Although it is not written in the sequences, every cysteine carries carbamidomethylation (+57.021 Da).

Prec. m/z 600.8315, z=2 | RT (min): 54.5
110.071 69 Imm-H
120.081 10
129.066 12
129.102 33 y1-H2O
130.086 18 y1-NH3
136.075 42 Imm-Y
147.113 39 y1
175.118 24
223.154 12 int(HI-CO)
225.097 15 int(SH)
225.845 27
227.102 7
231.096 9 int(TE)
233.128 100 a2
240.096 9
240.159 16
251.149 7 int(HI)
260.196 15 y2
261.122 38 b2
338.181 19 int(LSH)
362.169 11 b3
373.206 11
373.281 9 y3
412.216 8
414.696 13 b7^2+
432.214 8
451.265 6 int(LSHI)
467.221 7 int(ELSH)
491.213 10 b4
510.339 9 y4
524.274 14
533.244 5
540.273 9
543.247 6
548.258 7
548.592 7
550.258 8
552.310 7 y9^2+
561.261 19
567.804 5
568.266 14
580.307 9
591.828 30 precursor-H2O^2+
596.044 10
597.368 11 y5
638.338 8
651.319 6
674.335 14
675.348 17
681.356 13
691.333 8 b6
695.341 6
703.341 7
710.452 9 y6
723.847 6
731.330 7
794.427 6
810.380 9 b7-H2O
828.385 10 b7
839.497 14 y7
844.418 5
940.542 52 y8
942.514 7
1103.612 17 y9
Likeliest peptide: PYTELSHIIK
Match probability: 99%
Modified residues: none | Formula: C56H89N13O16 | Theoretical neutral mass: 1199.6550 Da | Mass error: -5.5 ppm | Share of listed intensity explained: 65% | Protein: Histone acetyltransferase KAT2A (KAT2A, Q92830) | Organism: Homo sapiens | Peptide ends: one end was not made by the enzyme

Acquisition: Organism of origin: Homo sapiens. Sample details: strain: Expi293F; material: purified recombinant PBAF complex bound to acetylated nucleosome; treatment: DSS cross-linking with ADP-BeF3. The peptides result from digestion with trypsin. MS2 spectra: HCD, acquired on Q Exactive.